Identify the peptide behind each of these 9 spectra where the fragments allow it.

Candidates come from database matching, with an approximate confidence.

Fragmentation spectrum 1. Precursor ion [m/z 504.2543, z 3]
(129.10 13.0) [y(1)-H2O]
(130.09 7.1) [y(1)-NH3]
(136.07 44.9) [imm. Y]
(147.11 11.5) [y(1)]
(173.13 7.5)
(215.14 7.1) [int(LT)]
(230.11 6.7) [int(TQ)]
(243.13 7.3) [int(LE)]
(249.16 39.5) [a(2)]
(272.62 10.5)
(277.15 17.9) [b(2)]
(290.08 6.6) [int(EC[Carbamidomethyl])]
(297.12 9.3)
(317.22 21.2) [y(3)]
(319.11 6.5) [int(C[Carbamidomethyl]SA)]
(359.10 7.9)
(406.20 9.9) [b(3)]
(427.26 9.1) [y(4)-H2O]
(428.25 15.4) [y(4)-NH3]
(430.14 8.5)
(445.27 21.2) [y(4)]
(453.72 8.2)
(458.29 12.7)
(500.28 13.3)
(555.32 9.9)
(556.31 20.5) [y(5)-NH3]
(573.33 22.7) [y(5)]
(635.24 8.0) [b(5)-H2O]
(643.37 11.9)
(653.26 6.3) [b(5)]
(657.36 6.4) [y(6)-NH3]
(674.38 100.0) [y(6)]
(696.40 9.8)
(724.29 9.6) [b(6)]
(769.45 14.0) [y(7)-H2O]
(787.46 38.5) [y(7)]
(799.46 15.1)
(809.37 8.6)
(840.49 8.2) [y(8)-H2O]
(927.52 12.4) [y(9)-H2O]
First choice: YLEC[Carbamidomethyl]SALTQQGLK [medium]

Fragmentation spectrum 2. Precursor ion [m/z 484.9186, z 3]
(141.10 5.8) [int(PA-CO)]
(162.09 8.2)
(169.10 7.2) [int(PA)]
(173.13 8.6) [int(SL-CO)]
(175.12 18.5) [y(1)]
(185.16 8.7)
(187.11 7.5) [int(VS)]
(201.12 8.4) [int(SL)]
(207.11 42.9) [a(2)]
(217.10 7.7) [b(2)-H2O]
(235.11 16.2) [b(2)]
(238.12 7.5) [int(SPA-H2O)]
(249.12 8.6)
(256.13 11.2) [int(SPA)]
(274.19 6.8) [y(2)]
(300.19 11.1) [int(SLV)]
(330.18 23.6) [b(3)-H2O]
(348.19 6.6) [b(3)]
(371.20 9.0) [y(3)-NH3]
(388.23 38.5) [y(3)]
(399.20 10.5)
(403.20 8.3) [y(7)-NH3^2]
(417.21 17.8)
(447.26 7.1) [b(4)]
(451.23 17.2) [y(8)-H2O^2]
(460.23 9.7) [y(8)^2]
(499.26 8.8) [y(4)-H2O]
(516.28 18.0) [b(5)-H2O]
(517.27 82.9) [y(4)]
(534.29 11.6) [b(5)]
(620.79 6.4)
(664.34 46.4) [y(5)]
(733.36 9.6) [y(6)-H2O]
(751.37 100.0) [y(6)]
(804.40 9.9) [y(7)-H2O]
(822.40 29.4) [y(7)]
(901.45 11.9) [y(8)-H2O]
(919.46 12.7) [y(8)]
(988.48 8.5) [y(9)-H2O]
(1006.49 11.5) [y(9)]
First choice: FSLVSPASFENVR [high]

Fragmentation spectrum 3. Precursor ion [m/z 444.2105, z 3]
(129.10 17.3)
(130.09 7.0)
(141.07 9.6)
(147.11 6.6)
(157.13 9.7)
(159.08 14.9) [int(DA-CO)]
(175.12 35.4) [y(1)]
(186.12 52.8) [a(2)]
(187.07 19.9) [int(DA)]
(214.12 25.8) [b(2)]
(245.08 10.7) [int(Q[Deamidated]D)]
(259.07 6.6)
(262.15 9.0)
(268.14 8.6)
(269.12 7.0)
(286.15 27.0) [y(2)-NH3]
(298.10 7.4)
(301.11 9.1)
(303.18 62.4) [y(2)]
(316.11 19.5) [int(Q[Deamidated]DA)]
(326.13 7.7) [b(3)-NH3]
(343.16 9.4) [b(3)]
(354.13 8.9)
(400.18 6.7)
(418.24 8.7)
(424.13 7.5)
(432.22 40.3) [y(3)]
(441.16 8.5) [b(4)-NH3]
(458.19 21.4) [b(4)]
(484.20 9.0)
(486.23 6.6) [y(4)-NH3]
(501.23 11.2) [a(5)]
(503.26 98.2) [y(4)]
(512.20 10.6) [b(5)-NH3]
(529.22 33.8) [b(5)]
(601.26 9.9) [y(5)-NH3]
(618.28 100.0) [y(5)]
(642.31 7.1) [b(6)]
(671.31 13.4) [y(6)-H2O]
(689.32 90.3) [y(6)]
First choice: NVQ[Deamidated]DAIADAEQR [high]

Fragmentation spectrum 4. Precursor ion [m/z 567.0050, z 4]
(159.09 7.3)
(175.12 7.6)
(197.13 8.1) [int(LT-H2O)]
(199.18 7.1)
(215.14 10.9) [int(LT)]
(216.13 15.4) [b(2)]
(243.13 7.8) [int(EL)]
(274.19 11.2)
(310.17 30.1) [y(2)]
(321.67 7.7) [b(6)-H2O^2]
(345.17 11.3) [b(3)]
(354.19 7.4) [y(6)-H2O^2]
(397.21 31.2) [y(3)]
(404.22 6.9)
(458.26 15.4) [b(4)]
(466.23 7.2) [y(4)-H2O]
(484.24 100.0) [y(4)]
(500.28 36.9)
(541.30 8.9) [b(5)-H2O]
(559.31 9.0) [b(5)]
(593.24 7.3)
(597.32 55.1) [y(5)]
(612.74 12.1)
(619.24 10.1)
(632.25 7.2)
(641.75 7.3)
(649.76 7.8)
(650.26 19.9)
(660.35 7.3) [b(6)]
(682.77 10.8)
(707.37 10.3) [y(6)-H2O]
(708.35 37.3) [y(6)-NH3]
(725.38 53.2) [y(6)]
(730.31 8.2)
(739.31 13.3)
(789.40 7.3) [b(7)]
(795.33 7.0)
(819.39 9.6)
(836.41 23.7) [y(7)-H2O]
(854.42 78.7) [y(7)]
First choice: SKELTTEIDNNIEQISSYK and an iron(III) ion in place of three protons (+52.911 Da), position not fixed by the fragments [fairly high]

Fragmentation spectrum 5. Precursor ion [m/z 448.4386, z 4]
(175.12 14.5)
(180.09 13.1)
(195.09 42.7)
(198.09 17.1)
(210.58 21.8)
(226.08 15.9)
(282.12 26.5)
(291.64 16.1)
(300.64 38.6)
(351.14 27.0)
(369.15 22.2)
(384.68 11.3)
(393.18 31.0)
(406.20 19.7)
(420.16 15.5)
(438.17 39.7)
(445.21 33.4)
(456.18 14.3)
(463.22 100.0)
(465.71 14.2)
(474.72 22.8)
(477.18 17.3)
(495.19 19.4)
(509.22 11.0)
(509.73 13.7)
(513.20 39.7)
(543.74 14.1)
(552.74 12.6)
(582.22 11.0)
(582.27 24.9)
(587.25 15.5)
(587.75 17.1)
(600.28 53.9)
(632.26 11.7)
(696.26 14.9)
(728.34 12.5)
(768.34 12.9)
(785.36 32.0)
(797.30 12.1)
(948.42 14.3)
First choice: not identified

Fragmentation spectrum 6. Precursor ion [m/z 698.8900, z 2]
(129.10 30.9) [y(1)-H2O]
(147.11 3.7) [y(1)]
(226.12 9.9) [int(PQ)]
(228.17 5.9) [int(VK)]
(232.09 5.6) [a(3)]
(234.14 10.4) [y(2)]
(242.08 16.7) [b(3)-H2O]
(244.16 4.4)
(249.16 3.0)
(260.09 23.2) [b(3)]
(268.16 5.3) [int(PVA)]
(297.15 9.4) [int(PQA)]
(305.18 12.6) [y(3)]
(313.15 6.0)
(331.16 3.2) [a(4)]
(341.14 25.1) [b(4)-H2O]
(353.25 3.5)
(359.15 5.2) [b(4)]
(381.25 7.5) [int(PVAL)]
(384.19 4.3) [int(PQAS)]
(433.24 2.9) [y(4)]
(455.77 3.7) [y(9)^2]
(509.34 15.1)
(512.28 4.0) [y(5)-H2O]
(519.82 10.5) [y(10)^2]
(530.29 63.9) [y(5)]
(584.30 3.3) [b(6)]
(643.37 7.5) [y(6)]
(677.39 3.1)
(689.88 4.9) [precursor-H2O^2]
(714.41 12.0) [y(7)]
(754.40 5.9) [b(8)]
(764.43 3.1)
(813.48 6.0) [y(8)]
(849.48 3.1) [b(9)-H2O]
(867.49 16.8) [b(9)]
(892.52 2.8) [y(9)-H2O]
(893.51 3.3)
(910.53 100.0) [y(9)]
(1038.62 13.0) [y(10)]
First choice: [Formyl]-SGSVKPVALPQASK [medium]; SGS[Formyl]VKPVALPQASK [very low]

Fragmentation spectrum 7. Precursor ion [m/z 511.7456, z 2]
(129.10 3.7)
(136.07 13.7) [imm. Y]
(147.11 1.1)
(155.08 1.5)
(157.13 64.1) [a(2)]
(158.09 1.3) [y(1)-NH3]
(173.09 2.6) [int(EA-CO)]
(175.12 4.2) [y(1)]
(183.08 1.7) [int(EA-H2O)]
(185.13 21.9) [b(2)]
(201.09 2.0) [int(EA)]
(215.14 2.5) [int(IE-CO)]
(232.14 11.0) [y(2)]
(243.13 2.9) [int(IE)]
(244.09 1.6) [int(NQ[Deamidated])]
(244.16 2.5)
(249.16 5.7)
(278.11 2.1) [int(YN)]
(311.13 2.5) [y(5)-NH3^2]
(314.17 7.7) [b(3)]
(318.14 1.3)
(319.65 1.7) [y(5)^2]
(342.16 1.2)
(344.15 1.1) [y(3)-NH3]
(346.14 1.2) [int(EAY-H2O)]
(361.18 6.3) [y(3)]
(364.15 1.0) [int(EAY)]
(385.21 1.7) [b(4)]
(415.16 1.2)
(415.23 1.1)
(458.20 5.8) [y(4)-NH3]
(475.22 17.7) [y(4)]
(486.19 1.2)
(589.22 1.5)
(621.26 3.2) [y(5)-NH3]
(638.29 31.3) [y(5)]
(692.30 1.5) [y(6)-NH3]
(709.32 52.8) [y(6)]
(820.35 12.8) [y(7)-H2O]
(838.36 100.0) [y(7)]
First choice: AIEAYNQ[Deamidated]GR [high]

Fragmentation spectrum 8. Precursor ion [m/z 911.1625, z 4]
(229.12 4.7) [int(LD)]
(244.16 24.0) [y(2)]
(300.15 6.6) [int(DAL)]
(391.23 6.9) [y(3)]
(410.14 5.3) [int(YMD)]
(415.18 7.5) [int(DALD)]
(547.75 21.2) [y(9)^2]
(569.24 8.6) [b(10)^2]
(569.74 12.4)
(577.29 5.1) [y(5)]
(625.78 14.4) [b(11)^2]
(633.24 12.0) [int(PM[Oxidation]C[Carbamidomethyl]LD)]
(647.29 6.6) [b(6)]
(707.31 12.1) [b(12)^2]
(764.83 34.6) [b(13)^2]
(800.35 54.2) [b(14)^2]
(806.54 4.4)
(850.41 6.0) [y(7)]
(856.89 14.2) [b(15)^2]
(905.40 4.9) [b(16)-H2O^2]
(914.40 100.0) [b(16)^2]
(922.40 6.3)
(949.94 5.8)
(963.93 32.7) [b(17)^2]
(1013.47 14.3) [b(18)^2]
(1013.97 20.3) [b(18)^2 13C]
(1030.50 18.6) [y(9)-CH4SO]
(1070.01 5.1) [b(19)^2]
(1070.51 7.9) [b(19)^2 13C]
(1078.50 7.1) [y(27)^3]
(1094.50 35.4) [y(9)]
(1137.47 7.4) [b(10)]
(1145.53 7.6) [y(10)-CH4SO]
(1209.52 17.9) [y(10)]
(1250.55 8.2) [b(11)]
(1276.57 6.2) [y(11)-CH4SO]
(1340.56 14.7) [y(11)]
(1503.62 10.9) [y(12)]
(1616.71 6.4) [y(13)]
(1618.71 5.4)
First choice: GDHVTHPDFMLYDALDVVLYMDPM[Oxidation]C[Carbamidomethyl]LDAFPK [fairly high]; GDHVTHPDFMLYDALDVVLYMDP[Oxidation]MC[Carbamidomethyl]LDAFPK [very low]

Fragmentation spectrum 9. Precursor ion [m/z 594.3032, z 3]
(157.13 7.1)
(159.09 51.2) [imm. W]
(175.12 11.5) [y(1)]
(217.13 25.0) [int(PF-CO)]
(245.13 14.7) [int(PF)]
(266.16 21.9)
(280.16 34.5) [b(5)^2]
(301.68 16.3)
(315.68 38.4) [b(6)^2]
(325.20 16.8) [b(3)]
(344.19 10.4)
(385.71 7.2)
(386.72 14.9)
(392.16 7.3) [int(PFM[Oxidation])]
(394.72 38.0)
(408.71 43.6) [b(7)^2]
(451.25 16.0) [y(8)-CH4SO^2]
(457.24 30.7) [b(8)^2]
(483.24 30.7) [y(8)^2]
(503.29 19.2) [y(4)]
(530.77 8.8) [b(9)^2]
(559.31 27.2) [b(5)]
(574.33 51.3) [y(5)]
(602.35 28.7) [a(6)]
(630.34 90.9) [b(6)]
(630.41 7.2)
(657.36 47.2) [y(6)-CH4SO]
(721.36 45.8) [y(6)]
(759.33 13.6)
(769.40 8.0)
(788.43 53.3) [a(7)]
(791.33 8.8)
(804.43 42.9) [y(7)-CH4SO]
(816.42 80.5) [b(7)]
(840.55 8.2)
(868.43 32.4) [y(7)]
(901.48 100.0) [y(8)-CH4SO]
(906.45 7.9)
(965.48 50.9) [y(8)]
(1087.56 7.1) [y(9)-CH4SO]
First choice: PARPHAWPFM[Oxidation]ASLQR [high]

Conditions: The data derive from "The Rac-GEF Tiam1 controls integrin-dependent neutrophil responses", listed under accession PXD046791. Taxon: Mus musculus. The enzyme used for digestion was trypsin. Mass spectrometer: Orbitrap Fusion Lumos. Fragmentation method: HCD.